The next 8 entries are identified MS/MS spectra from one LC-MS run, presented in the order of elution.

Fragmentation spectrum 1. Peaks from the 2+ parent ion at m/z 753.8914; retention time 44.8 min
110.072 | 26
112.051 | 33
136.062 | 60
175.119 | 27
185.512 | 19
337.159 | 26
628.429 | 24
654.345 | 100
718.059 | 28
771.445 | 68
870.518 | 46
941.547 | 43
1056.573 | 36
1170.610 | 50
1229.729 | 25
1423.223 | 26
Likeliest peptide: AQHNDAVGPTKGGVR - almost certain
Modifications: none | Protein's organism: Staphylococcus aureus
Marked peaks: 175.12 y_1; 771.45 y_8; 870.52 y_9; 941.55 y_10; 1056.57 y_11; 1170.61 y_12; 654.35 y_13++; 337.16 b_3; 110.07 immonium H

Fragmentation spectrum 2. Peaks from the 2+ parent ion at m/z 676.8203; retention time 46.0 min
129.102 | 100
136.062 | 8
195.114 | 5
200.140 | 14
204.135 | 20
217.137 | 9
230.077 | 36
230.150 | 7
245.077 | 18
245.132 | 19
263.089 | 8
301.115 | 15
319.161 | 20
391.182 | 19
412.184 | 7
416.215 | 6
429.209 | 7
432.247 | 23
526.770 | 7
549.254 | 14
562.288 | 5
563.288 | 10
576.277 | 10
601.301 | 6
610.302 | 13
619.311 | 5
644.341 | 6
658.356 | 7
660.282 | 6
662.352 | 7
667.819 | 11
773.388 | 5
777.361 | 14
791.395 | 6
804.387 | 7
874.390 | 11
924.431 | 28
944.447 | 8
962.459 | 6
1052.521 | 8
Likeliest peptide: DNAKFVEGTKED - almost certain
Modifications: none | Protein's organism: Staphylococcus aureus
Marked peaks: 263.09 y_2; 391.18 y_3; 549.25 y_5; 777.36 y_7; 924.43 y_8; 1052.52 y_9; 526.77 y_9++; 562.29 y_10++; 619.31 y_11++; 230.08 b_2; 301.12 b_3; 429.21 b_4; 576.28 b_5; 804.39 b_7; 962.46 b_9; 610.30 b_11++; 245.08 y_2-H2O; 660.28 y_6-H2O; 412.18 b_4-NH3; 944.45 b_9-H2O; 601.30 b_11-H2O++; 667.82 prec-H2O++; 200.14 internal AK; 230.15 internal TK; 416.22 internal EGTK

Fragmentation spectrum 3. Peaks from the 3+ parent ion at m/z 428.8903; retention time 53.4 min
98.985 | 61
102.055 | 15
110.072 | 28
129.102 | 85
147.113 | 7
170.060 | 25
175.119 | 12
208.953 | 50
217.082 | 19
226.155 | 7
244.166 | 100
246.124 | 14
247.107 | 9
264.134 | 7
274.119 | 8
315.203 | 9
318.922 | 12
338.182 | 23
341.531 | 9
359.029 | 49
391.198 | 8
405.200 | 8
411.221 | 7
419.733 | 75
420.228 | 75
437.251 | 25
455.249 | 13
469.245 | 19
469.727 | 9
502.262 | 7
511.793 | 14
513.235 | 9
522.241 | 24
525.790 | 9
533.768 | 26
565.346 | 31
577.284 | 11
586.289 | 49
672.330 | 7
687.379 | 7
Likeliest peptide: IKEREAVSHES - highly likely
Modifications: none | Protein's organism: Staphylococcus aureus
Marked peaks: 522.24 y_9++; 586.29 y_10++; 391.20 y_10+++; 525.79 b_9++; 217.08 y_2-H2O; 513.24 y_9-H2O++; 577.28 y_10-H2O++; 102.06 immonium E; 110.07 immonium H

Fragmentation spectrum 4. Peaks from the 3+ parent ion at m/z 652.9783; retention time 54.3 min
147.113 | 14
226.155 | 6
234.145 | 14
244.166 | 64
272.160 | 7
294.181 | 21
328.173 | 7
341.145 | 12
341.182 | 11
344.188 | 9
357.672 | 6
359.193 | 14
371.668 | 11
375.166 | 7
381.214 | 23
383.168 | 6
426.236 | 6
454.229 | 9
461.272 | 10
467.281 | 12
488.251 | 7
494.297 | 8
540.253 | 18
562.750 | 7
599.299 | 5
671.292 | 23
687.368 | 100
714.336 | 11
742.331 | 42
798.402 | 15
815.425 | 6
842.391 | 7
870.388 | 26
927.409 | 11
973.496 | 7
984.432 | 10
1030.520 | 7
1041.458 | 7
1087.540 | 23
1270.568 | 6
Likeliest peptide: GGGRPDMAQGGGTQPENISK - almost certain
Modifications: none | Protein's organism: Staphylococcus aureus
Marked peaks: 147.11 y_1; 234.15 y_2; 461.27 y_4; 687.37 y_6; 344.19 y_6++; 815.43 y_7; 973.50 y_9; 1030.52 y_10; 1087.54 y_11; 328.17 b_4; 540.25 b_6; 671.29 b_7; 742.33 b_8; 371.67 b_8++; 870.39 b_9; 927.41 b_10; 984.43 b_11; 1041.46 b_12; 1270.57 b_14; 798.40 y_7-NH3; 599.30 y_12-H2O++; 562.75 b_13-H2O++; 714.34 a_8; 842.39 a_9; 341.15 internal PEN; 454.23 internal PENI

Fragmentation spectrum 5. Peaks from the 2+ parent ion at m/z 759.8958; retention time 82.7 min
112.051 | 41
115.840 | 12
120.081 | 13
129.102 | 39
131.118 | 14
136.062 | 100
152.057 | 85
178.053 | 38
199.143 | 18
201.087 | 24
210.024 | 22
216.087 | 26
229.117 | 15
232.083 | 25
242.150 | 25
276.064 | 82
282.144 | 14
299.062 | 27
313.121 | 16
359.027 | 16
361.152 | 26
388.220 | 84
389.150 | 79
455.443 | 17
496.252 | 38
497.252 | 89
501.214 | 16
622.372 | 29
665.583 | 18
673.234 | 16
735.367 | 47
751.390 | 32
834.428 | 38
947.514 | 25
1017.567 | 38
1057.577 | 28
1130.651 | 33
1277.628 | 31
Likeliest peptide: LQDNTLVSPYPGSK - highly likely
Modifications: none
Marked peaks: 388.22 y_4; 735.37 y_7; 834.43 y_8; 947.51 y_9; 1277.63 y_12; 242.15 b_2; 129.10 y_1-H2O; 751.39 prec-NH3++

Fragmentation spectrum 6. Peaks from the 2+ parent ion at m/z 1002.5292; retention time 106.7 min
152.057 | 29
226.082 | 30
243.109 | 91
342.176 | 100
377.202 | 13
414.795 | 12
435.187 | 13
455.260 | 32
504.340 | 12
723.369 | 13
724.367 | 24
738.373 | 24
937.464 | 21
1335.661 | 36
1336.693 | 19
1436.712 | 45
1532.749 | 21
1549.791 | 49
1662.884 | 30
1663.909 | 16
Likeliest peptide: NQVILTGNNIAQGTFNATK - highly likely
Modifications: none
Marked peaks: 738.37 y_7; 937.46 y_9; 1335.66 y_13; 1436.71 y_14; 1549.79 y_15; 1662.88 y_16; 243.11 b_2; 342.18 b_3; 455.26 b_4; 1532.75 y_15-NH3; 226.08 b_2-NH3

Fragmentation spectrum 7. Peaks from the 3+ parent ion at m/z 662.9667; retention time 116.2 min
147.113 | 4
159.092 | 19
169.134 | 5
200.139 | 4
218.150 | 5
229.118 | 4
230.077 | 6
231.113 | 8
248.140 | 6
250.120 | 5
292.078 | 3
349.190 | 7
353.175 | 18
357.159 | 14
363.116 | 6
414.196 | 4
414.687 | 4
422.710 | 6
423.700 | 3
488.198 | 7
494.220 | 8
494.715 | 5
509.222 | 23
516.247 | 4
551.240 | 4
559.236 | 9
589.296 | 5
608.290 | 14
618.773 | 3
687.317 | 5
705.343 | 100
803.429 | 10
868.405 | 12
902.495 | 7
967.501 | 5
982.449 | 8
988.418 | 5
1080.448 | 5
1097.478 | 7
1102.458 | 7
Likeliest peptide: QFKENGWDNYPVC(+57.02)MAK - almost certain
Modifications: carbamidomethylation on C13 | Protein's organism: Staphylococcus aureus
Marked peaks: 147.11 y_1; 218.15 y_2; 349.19 y_3; 509.22 y_4; 608.29 y_5; 705.34 y_6; 353.18 y_6++; 868.41 y_7; 982.45 y_8; 1097.48 y_9; 200.14 y_2-H2O; 1080.45 y_9-NH3; 516.25 b_4-NH3; 687.32 b_6-NH3; 988.42 b_8-NH3; 494.22 b_8-H2O++; 494.72 b_8-NH3++; 1102.46 b_9-NH3; 551.24 b_9-H2O++; 248.14 a_2; 230.08 internal DN; 292.08 internal C(+57.02)M; 357.16 internal PVC(+57.02); 363.12 internal C(+57.02)MA; 488.20 internal PVC(+57.02)M; 559.24 internal PVC(+57.02)MA; 159.09 immonium W

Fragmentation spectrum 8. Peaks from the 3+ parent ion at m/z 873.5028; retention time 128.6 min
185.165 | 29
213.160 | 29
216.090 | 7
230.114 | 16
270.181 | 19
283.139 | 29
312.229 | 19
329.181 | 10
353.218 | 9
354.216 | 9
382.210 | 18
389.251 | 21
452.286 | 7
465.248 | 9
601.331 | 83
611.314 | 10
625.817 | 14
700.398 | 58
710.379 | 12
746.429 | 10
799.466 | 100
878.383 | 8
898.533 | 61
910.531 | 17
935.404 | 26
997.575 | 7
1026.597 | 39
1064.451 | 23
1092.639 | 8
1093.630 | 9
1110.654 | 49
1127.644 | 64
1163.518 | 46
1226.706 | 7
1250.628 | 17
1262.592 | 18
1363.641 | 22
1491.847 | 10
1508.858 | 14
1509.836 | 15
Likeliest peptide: LVVVNKEQSLPANVTQVVVPDTLR - almost certain
Modifications: none | Protein's organism: Staphylococcus aureus
Marked peaks: 389.25 y_3; 601.33 y_5; 700.40 y_6; 799.47 y_7; 898.53 y_8; 1026.60 y_9; 1127.64 y_10; 1226.71 y_11; 1508.86 y_14; 213.16 b_2; 312.23 b_3; 910.53 b_8; 997.58 b_9; 1110.65 b_10; 1491.85 b_14; 746.43 b_14++; 1092.64 b_10-H2O; 1093.63 b_10-NH3; 185.17 a_2; 230.11 internal TQ; 283.14 internal PAN; 329.18 internal QSL; 382.21 internal PANV; 611.31 internal PANVTQ

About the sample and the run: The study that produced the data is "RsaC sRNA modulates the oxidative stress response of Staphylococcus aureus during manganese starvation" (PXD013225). Sample source (organism): Staphylococcus aureus. Sample details: material: cytoplasmic proteins; method: label-free nanoLC-MS/MS. Protease used: trypsin.